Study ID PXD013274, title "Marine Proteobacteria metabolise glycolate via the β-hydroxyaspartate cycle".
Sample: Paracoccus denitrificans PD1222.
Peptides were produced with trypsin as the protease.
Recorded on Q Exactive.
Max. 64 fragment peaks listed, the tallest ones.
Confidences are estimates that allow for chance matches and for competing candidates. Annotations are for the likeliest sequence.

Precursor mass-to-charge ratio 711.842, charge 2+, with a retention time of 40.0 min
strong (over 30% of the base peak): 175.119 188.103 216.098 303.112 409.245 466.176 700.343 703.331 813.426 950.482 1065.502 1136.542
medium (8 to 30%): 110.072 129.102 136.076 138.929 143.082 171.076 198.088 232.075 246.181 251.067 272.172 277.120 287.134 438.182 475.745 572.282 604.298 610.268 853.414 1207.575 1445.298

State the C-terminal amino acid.
R, arginine.

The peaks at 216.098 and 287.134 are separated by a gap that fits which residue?
The gap amounts to 71.036; the matching residue is alanine (A) at residue mass 71.037.

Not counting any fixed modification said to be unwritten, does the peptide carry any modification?
No, none to report.

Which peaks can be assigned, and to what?
175.119 y1 +R
572.282 y4 +SFY
700.343 y5 +Q
813.426 y6 +L
950.482 y7 +H
475.745 y7^2
1065.502 y8 +D
1136.542 y9 +A
1207.575 y10 +A
604.298 y10^2
216.098 b2 +NT
287.134 b3 +A
610.268 b6 +ADH
198.088 b2-H2O
188.103 a2
703.331 p-NH3^2
143.082 AA internal
110.072 Imm-H
136.076 Imm-Y

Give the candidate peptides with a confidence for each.
NTAADHLQSFYR (99%)